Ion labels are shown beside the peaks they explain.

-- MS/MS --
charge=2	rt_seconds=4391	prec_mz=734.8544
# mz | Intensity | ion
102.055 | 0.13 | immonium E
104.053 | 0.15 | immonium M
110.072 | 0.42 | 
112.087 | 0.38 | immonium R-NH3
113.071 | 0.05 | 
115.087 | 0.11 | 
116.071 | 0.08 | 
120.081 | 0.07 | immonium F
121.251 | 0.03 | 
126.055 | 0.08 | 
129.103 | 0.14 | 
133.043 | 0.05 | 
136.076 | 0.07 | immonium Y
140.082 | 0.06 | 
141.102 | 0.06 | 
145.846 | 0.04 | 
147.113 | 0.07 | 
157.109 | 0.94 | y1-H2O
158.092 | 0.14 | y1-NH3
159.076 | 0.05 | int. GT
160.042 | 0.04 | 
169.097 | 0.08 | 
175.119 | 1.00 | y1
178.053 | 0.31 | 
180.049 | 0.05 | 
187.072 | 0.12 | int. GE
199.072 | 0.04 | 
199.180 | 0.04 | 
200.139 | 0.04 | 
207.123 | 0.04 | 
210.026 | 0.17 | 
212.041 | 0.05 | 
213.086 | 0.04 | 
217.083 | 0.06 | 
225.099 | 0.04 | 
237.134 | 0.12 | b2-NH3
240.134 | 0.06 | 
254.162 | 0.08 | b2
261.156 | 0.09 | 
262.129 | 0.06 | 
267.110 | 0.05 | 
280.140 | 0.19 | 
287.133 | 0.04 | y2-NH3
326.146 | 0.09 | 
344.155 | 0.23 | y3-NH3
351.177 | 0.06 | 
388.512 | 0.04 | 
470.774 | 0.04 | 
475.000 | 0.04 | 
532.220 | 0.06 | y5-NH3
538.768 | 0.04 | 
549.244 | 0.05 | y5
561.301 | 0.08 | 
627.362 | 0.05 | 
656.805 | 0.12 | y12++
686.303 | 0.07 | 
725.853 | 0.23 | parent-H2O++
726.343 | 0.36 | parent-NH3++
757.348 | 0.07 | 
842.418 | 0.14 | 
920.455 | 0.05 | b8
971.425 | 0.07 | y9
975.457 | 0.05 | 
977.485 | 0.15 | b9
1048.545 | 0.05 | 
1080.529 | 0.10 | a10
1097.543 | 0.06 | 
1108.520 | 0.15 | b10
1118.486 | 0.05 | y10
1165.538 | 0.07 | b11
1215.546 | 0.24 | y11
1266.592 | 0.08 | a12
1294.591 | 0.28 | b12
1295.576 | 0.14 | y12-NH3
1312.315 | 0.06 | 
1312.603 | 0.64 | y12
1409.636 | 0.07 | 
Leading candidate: RPPFGTTYGMGER
How sure: 99%
Modifications: none
Theoretical neutral mass: 1467.6929 Da
Precursor mass error: +0.9 ppm
Explained intensity: 64%
Cleavages seen: 9 of 12
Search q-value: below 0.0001

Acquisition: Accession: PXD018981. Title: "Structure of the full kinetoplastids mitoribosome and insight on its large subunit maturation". The study covers Leishmania tarentolae and Trypanosoma cruzi cruzi. Proteins precipitated in cold ammonium acetate/methanol, digested with trypsin, analysed by nanoLC-MS/MS on a Q Exactive Plus with EASY-nanoLC 1000, label-free. The proteins had been digested by trypsin. Fragmentation mode: HCD.